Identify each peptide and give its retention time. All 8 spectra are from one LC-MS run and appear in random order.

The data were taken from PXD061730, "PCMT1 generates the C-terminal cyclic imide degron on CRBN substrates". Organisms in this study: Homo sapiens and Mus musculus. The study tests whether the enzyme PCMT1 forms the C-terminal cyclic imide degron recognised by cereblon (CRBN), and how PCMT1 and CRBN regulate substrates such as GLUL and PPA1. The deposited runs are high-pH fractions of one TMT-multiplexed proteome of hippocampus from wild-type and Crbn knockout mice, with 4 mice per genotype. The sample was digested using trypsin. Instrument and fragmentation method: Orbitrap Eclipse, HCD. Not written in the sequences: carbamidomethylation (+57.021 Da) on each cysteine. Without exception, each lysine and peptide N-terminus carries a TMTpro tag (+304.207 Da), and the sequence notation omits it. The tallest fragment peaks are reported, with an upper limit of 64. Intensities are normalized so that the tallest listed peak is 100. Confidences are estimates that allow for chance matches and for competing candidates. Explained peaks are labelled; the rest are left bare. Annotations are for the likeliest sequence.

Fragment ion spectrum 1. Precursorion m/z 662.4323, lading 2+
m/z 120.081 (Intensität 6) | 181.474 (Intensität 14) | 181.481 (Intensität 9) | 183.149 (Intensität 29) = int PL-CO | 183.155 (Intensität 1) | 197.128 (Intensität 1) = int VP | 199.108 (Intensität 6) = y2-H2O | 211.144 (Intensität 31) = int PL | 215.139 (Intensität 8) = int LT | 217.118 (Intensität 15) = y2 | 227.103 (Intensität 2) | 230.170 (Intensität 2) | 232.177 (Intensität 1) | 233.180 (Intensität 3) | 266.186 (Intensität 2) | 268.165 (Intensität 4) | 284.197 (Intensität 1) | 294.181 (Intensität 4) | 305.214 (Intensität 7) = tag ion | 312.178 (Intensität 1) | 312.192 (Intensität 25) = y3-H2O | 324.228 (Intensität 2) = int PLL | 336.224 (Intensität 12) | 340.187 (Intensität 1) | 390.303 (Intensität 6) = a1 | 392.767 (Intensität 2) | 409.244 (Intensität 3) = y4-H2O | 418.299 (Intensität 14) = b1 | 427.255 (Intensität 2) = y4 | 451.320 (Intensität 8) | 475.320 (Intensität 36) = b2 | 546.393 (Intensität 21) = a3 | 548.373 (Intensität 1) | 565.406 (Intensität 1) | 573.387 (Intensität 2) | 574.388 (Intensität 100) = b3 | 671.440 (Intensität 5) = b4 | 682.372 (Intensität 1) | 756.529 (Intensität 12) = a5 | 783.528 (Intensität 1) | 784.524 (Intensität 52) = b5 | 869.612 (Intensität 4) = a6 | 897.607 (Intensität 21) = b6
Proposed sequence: LGVPLLPLTP [almost certain]
RT (min): 157.3

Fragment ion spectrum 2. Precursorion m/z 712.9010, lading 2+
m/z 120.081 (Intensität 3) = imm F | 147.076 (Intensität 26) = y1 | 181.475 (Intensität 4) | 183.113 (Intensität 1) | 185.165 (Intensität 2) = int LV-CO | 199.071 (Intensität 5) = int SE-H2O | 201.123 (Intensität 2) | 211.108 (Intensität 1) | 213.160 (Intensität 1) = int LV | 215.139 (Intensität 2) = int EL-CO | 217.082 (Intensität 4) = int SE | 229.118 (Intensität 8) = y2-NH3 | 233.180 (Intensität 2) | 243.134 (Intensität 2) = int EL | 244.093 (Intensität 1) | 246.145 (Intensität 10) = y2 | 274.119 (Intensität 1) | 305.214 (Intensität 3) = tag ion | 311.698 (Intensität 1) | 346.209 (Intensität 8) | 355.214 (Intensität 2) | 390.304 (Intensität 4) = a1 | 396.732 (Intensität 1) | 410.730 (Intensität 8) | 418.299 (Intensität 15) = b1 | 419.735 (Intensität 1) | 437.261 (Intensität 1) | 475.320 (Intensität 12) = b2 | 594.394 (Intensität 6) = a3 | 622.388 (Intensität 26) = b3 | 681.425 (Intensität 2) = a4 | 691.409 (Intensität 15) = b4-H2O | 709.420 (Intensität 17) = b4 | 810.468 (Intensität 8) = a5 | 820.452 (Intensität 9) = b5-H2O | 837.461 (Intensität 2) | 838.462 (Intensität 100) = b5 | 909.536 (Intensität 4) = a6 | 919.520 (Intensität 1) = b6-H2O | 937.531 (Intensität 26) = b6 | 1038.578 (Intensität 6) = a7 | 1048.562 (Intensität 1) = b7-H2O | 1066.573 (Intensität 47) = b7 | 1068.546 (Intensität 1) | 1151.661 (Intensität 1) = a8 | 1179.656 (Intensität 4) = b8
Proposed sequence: LGFSEVELVQ [almost certain]
RT (min): 127.5

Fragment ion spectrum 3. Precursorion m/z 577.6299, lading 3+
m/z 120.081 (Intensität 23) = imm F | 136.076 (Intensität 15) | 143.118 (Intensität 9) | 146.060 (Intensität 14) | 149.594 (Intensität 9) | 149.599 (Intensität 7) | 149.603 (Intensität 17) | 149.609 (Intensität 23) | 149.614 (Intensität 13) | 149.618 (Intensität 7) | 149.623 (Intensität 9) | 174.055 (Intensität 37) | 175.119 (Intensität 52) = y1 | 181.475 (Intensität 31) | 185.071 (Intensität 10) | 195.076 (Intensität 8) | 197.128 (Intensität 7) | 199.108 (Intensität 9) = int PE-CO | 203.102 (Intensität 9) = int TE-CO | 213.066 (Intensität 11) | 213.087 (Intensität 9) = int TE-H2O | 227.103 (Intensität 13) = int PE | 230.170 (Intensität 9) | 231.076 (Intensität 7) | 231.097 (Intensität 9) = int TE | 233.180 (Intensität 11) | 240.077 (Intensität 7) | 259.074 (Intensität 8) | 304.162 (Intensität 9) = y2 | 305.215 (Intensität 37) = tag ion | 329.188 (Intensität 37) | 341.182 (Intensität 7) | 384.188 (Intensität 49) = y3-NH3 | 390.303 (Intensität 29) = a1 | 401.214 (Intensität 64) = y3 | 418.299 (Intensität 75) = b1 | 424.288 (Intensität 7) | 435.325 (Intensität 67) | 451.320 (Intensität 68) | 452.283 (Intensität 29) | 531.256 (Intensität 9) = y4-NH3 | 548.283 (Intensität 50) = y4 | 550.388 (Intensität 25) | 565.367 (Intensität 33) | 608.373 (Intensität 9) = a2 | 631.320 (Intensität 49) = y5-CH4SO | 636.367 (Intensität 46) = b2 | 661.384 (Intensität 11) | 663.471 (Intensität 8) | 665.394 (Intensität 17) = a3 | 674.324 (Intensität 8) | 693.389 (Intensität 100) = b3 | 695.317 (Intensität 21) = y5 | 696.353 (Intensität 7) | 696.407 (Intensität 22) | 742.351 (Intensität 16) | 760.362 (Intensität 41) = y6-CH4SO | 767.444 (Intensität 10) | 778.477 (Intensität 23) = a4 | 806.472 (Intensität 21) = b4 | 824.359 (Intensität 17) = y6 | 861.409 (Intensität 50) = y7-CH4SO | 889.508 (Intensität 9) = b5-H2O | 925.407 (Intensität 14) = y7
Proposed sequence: LW[+31.9898]GLTEM[+15.9949]FPER [highly likely]
RT (min): 131.0

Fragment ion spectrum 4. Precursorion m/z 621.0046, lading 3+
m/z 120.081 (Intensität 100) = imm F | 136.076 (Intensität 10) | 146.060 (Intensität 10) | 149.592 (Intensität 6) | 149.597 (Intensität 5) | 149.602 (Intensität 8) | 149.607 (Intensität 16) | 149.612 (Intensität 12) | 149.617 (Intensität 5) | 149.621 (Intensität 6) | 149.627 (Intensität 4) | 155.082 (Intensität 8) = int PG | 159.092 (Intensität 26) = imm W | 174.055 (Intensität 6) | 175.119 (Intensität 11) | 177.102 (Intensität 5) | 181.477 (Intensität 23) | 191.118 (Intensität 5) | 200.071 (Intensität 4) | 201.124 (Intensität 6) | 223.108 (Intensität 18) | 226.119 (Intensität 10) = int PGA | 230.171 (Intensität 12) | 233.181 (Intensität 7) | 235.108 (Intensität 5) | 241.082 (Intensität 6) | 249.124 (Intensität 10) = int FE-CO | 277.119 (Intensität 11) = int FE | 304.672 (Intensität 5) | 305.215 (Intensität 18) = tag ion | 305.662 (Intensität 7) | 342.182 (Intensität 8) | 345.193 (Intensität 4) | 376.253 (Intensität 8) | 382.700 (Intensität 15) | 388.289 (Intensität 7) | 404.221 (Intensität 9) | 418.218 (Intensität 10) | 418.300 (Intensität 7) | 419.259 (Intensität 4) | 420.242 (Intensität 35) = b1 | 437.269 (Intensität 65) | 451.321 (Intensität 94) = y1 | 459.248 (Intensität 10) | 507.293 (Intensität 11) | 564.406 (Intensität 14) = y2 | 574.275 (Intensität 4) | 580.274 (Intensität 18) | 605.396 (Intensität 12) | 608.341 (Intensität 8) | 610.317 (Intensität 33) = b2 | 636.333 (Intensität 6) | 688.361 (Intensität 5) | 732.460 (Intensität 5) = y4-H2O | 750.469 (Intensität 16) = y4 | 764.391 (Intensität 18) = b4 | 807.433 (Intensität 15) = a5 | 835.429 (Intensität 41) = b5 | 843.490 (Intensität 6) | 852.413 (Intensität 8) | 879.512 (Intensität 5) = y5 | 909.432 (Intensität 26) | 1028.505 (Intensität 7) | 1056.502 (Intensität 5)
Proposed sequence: DW[+3.9949]PGAFEEGLK [highly likely]
RT (min): 121.3

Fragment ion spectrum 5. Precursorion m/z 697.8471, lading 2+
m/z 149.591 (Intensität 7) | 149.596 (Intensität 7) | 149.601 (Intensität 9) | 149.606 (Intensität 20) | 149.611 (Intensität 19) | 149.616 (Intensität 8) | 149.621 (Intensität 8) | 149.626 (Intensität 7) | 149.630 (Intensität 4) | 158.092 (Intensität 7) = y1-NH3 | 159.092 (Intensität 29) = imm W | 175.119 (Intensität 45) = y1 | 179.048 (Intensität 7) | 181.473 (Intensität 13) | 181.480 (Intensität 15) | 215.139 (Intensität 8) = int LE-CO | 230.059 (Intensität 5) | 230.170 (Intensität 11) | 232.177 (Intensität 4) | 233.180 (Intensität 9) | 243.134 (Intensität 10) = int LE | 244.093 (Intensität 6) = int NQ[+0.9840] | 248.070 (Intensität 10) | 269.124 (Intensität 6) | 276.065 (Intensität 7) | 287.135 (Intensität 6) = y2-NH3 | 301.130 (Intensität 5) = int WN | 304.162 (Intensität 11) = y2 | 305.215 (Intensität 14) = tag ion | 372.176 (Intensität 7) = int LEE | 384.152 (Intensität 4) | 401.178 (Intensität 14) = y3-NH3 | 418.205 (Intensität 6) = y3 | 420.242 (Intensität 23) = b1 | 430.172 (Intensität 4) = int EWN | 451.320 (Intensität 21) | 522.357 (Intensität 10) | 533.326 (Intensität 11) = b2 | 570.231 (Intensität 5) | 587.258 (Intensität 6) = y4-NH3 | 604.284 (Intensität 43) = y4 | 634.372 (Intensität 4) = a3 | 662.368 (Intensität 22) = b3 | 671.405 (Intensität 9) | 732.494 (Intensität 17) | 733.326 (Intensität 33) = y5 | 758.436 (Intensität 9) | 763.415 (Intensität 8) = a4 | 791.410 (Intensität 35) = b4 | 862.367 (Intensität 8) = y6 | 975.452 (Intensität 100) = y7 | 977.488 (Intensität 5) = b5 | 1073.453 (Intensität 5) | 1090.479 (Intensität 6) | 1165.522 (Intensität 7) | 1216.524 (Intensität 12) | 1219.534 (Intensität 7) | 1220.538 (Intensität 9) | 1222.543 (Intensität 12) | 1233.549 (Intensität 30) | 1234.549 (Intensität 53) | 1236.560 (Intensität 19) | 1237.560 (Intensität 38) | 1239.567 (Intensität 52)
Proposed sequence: DLEEWNQ[+0.9840]R [almost certain]
RT (min): 87.6

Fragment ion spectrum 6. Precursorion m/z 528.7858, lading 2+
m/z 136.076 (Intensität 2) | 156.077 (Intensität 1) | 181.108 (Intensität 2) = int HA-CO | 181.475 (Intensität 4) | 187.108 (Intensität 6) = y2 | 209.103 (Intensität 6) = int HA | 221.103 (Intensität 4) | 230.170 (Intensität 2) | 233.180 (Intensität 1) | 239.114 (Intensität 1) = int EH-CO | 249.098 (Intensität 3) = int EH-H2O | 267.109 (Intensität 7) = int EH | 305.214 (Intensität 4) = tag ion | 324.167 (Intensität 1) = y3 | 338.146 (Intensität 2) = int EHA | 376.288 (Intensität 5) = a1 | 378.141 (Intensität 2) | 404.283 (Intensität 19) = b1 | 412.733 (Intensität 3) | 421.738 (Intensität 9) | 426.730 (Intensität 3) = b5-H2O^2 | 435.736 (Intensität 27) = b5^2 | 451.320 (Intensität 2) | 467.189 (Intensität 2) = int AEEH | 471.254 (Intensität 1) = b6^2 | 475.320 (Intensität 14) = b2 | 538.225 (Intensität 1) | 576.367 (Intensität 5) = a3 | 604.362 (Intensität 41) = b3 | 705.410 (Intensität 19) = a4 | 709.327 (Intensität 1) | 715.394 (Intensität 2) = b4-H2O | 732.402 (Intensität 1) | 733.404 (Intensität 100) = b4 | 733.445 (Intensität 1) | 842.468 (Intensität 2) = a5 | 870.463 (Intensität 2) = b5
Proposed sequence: VAEEHAP [almost certain]
RT (min): 56.8

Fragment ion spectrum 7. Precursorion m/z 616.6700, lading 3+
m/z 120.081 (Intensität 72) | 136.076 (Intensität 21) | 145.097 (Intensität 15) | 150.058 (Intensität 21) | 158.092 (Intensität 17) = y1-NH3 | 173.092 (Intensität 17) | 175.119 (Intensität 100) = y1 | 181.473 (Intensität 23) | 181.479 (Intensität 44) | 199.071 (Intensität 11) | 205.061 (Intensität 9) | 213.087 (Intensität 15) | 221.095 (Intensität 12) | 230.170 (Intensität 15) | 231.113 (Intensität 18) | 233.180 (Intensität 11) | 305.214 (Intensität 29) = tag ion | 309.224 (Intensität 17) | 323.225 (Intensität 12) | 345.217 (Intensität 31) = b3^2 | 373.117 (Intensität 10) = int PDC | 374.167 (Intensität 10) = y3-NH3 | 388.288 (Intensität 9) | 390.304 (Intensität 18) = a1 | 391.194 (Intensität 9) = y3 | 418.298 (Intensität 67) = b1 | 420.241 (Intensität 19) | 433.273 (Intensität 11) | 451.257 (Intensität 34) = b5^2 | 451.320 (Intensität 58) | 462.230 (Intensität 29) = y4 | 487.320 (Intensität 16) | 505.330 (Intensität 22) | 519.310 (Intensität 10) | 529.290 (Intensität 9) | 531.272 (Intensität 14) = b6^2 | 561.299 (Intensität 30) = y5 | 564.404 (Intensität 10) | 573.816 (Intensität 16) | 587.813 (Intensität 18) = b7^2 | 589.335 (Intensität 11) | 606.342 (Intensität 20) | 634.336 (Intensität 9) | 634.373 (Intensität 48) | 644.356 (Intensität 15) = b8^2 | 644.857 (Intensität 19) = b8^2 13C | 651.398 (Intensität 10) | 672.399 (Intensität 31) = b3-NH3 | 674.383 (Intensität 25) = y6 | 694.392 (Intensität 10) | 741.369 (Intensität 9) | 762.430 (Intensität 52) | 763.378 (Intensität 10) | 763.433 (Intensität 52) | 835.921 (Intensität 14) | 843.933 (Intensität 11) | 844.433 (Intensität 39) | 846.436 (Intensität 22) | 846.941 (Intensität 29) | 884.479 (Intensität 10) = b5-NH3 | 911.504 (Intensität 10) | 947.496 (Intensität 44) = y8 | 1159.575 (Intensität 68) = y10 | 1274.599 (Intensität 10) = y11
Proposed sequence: LRDPDCLLVATDR [almost certain]
RT (min): 107.9

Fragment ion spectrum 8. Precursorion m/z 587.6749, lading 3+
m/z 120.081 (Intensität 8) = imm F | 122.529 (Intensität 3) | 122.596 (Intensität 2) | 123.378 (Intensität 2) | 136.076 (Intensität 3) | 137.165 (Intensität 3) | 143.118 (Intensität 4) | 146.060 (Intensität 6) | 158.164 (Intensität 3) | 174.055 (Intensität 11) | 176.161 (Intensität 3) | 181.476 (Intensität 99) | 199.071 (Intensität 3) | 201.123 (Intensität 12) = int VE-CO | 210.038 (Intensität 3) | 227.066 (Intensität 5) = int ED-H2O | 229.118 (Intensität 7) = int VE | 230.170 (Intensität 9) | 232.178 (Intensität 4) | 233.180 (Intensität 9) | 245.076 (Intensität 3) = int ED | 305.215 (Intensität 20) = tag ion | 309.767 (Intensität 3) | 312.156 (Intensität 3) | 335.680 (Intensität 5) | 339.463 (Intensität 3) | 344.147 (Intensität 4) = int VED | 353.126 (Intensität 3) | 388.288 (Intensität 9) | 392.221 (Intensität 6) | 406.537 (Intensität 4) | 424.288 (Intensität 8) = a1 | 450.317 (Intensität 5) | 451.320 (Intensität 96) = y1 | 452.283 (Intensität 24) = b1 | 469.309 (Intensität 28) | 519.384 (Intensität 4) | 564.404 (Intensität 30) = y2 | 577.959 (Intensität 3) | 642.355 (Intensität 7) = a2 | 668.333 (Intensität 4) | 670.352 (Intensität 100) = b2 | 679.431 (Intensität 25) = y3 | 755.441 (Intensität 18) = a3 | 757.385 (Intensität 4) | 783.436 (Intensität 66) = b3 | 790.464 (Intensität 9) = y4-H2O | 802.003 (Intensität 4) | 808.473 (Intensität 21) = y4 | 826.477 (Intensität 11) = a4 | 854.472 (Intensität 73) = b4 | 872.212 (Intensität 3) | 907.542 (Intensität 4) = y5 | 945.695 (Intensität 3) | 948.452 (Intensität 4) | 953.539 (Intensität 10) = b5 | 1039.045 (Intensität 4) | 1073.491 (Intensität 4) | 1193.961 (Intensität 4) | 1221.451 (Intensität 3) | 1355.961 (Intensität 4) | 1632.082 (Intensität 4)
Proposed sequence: FW[+31.9898]LAVEDLK [highly likely]
RT (min): 156.4